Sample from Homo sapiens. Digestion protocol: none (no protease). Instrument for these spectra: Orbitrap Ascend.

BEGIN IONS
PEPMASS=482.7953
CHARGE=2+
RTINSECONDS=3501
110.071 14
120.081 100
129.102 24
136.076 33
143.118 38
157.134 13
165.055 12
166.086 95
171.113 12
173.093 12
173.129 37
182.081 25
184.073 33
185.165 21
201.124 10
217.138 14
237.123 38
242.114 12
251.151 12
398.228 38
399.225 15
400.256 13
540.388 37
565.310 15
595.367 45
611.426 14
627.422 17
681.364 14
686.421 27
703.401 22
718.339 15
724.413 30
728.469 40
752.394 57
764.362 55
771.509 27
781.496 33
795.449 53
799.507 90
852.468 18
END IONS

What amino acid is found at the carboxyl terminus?
Phenylalanine (F).

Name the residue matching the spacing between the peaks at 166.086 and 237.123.
The interval measures 71.037 and matches alanine (A), residue mass 71.037.

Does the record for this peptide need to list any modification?
No reportable modification.

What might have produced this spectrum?
KKGLISTAF
Posterior probability: 99%

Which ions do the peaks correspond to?
120.08: immonium F
166.09: y1
237.12: y2
400.26: b8(2+)
540.39: b5
627.42: b6
728.47: b7
771.51: a8
781.50: b8-H2O
799.51: b8

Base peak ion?
You are looking at immonium F at m/z 120.081, which corresponds to the immonium ion of phenylalanine.

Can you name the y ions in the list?
y1 and y2.

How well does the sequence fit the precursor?
Theoretical m/z 482.7949; mass error +0.8 ppm.

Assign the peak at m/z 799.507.
m/z 799.507 is identified as b8, representing the first 8 residues (KKGLISTA), charge 1+.